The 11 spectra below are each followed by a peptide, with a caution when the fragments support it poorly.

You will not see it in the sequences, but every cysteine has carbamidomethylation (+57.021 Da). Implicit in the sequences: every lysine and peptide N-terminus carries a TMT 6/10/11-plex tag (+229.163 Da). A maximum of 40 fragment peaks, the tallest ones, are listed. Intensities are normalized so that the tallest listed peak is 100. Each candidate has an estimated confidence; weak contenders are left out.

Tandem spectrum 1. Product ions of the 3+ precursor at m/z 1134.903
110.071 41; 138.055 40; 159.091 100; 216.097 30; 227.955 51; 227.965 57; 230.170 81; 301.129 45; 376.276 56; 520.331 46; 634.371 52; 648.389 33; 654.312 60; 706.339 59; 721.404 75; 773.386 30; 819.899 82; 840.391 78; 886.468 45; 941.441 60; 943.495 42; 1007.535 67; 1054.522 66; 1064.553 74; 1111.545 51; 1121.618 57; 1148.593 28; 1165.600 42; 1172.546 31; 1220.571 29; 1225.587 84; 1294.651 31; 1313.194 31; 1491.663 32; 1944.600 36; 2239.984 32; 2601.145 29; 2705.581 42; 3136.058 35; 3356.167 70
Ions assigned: 376.28 is y1 +K | 520.33 is y3 +SG | 634.37 is y4 +N | 721.40 is y5 +S | 1007.54 is y8 +GTQ | 1064.55 is y9 +G | 1165.60 is y10 +T | 654.31 is b3 +CYT | 840.39 is b4 +W | 941.44 is b5 +T | 1054.52 is b6 +L | 1111.55 is b7 +G | 1225.59 is b8 +N | 216.10 is internal-QS | 301.13 is internal-NW | 159.09 is W immonium | 230.17 is tag ion
Sequence: CYTWTLGNWNLVGDVTGATGGTQSNSGK, probability 0.90

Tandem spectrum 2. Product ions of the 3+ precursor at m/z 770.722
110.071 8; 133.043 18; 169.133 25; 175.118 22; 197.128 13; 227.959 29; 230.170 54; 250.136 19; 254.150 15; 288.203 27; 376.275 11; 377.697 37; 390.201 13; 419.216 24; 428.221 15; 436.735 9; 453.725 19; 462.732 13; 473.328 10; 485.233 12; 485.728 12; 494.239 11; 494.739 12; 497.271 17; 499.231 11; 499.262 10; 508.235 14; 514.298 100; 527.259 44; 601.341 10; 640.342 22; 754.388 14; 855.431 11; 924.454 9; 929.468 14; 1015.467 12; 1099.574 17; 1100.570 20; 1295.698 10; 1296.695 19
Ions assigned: 175.12 is y1 +R | 288.20 is y2 +L | 514.30 is y4 +PE | 929.47 is y8 | 1099.57 is y10 +GI | 1295.70 is y12 +PV | 390.20 is b1 +C | 527.26 is b2 +H | 640.34 is b3 +L | 754.39 is b4 +N | 377.70 is b4(2+) | 855.43 is b5 +T | 428.22 is b5(2+) | 1015.47 is b6 +C | 508.24 is b6(2+) | 497.27 is y4-17 | 419.22 is b5-18(2+) | 499.23 is b6-18(2+) | 499.26 is a2 | 169.13 is internal-PV-28 | 197.13 is internal-PV | 254.15 is internal-PVG | 110.07 is H immonium | 133.04 is C(cam) immonium | 230.17 is tag ion | 1100.57 is y10 iso1
Sequence: CHLNTCPVGIATQDPELR, probability 0.99

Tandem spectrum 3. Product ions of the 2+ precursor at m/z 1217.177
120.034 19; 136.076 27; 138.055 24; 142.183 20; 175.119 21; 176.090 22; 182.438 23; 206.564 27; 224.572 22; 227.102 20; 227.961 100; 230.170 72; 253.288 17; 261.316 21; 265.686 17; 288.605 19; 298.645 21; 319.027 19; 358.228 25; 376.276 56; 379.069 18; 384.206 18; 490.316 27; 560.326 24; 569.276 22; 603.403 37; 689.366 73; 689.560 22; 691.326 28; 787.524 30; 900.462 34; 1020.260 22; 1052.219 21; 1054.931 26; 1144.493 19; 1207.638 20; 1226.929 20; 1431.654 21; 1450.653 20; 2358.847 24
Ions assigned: 376.28 is y1 +K | 490.32 is y2 +N | 603.40 is y3 +I | 787.52 is y5 +IA | 358.23 is b1 +Q | 560.33 is b3 +TT | 689.37 is b4 +E | 900.46 is b6 +PN | 136.08 is Y immonium | 230.17 is tag ion
Sequence: QTTEPNYPEMLLIAINK, probability 0.99

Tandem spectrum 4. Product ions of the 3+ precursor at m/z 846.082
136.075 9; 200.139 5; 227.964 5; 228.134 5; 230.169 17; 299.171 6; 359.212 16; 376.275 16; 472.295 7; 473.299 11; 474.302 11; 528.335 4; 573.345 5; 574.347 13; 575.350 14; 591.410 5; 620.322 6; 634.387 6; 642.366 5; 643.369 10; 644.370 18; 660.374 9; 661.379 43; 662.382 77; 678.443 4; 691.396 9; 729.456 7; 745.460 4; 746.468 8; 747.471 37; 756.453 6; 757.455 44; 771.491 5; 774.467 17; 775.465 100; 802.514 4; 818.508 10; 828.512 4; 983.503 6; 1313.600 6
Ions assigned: 528.34 is b3 +QVA | 691.40 is b4 +Y | 983.50 is b6 +YE | 136.08 is Y immonium | 230.17 is tag ion
Sequence: QVAYYELQPGSDELICHER, probability 0.60; alternatively SGISSGGVFYTDSNGREMMRR, probability 0.10
Different peptides fit this precursor.

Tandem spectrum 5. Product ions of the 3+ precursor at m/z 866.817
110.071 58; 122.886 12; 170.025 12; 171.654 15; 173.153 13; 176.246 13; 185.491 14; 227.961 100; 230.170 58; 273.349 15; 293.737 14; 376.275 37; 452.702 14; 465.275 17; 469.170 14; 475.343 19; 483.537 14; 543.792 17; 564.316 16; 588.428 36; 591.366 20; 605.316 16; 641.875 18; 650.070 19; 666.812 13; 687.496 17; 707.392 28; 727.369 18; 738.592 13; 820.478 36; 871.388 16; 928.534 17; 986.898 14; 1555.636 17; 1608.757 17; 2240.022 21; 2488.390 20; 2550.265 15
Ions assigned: 376.28 is y1 +K | 475.34 is y2 +V | 588.43 is y3 +I | 687.50 is y4 +V | 707.39 is b4 | 820.48 is b5 +L | 543.79 is b7(2+) +HE | 110.07 is H immonium | 230.17 is tag ion
Sequence: SYVQLHEPADQIDWVIVK, probability 0.90

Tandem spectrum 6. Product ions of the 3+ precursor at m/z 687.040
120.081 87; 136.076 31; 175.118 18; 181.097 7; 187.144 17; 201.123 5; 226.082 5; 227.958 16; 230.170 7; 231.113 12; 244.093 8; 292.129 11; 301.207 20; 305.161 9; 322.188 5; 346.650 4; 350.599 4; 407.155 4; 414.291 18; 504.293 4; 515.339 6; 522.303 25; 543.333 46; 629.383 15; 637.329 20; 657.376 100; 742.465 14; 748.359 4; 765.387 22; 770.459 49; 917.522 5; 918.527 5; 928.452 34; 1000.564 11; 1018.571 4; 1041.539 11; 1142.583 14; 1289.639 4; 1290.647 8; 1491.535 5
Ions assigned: 175.12 is y1 +R | 322.19 is y2 +F | 522.30 is y4 +TV | 637.33 is y5 +D | 765.39 is y6 +Q | 928.45 is y7 +Y | 1041.54 is y8 +I | 1142.58 is y9 +T | 1289.64 is y10 +F | 301.21 is b1 +A | 414.29 is b2 +L | 543.33 is b3 +E | 657.38 is b4 +N | 770.46 is b5 +I | 917.52 is b6 +F | 1018.57 is b7 +T | 305.16 is y2-17 | 504.29 is y4-18 | 748.36 is y6-17 | 1000.56 is b7-18 | 515.34 is a3 | 629.38 is a4 | 742.47 is a5 | 201.12 is internal-TV | 226.08 is internal-EN-18 | 244.09 is internal-EN | 292.13 is internal-YQ | 407.16 is internal-YQD | 120.08 is F immonium | 136.08 is Y immonium | 230.17 is tag ion | 918.53 is b6 iso1
Sequence: ALENIFTIYQDTVFR, probability 0.99

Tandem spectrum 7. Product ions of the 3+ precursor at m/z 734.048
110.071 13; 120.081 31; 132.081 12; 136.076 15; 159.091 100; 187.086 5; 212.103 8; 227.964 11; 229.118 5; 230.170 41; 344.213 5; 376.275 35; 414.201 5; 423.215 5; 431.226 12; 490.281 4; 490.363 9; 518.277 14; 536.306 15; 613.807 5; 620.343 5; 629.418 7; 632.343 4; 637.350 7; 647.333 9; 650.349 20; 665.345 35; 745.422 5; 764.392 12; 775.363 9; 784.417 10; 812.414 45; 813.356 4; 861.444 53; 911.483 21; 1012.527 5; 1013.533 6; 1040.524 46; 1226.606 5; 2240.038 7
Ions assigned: 376.28 is y1 +K | 536.31 is y2 +C | 650.35 is y3 +N | 764.39 is y4 +N | 861.44 is y5 +P | 431.23 is y5(2+) | 344.21 is b1 +N | 518.28 is b3 +SS | 665.35 is b4 +F | 812.41 is b5 +F | 911.48 is b6 +V | 1040.52 is b7 +E | 1226.61 is b8 +W | 647.33 is b4-18 | 490.28 is a3 | 637.35 is a4 | 784.42 is a5 | 1012.53 is a7 | 212.10 is internal-PN | 229.12 is internal-VE | 120.08 is F immonium | 159.09 is W immonium | 230.17 is tag ion | 1013.53 is a7 iso1
Sequence: NSSFFVEWIPNNCK, probability 0.99

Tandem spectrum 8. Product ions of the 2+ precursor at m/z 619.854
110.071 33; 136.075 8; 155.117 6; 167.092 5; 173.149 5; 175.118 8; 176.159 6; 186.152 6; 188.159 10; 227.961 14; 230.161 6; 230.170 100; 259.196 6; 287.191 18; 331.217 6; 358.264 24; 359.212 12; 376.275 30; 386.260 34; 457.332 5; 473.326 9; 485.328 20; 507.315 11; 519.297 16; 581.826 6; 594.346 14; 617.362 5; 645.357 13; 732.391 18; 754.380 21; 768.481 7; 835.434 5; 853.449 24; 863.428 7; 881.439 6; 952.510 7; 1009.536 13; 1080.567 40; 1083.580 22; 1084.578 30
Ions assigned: 376.28 is y1 +K | 507.32 is y2 +M | 594.35 is y3 +S | 754.38 is y4 +C | 853.45 is y5 +V | 952.51 is y6 +V | 287.19 is b1 +G | 386.26 is b2 +V | 485.33 is b3 +V | 645.36 is b4 +C | 732.39 is b5 +S | 863.43 is b6 +M | 835.43 is y5-18 | 259.20 is a1 | 358.26 is a2 | 457.33 is a3 | 617.36 is a4 | 230.17 is tag ion
Sequence: GVVCSMK, probability 0.99

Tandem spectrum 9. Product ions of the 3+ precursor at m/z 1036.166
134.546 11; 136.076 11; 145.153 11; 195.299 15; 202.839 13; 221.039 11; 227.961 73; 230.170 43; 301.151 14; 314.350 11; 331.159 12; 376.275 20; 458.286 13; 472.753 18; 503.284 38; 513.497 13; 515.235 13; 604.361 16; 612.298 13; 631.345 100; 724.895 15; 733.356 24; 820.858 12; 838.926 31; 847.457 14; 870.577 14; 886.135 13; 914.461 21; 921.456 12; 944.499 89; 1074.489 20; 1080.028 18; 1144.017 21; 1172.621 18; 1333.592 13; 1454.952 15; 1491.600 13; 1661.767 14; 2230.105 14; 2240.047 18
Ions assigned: 376.28 is y1 +K | 604.36 is y3 +NN | 944.50 is y6 +PQD | 472.75 is y6(2+) | 838.93 is y12(2+) | 503.28 is b2 +CI | 631.35 is b3 +Q | 914.46 is b6 +PGE | 1074.49 is b7 +C | 1333.59 is b9 +VC | 733.36 is y10-17(2+) | 136.08 is Y immonium | 230.17 is tag ion
Sequence: CIQPGECVCPPPYFLDPQDNNK, probability 0.99

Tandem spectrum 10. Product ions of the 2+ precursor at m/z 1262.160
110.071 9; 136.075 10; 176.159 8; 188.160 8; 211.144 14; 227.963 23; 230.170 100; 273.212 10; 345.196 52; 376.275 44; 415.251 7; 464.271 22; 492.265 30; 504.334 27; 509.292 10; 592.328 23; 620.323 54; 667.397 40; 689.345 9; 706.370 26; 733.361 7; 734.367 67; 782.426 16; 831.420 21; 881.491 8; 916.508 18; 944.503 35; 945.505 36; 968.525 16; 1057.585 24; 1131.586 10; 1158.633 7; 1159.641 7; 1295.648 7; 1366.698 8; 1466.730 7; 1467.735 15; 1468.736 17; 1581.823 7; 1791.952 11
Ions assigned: 376.28 is y1 +K | 504.33 is y2 +Q | 667.40 is y3 +Y | 782.43 is y4 +D | 881.49 is y5 +V | 968.53 is y6 +S | 1131.59 is y7 +Y | 1466.73 is y10 +TAY | 345.20 is b1 +D | 492.27 is b2 +F | 620.32 is b3 +Q | 734.37 is b4 +N | 831.42 is b5 +P | 944.50 is b6 +L | 1057.59 is b7 +I | 1158.63 is b8 +T | 464.27 is a2 | 592.33 is a3 | 706.37 is a4 | 916.51 is a6 | 211.14 is internal-PL | 136.08 is Y immonium | 230.17 is tag ion | 945.51 is b6 iso1 | 1159.64 is b8 iso1
Sequence: DFQNPLITAYYSVDYQK, probability 0.99

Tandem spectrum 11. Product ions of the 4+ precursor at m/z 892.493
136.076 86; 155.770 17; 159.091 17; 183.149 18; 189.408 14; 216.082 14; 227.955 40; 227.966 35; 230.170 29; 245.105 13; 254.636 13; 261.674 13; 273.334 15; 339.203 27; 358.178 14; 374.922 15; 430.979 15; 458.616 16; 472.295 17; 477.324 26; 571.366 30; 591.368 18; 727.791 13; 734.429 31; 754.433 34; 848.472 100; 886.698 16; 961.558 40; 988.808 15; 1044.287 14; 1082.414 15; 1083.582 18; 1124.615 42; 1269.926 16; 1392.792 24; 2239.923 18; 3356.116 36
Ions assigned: 477.32 is y2 +TK | 591.37 is y3 +N | 754.43 is y4 +Y | 1083.58 is y7 +SLE | 1392.79 is y10 +PVL | 472.30 is b2 +EL | 571.37 is b3 +V | 734.43 is b4 +Y | 848.47 is b5 +N | 961.56 is b6 +L | 1124.62 is b7 +Y | 339.20 is internal-PLQ | 136.08 is Y immonium | 159.09 is W immonium | 230.17 is tag ion
Sequence: ELVYNLYPLQVGWQELPVLSLEYNTK, probability 0.90

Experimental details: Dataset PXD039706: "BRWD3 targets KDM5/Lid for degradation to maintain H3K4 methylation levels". The specimen is from Drosophila melanogaster. Proteolytic enzyme: trypsin. Fragmentation: HCD; instrument: Orbitrap Fusion.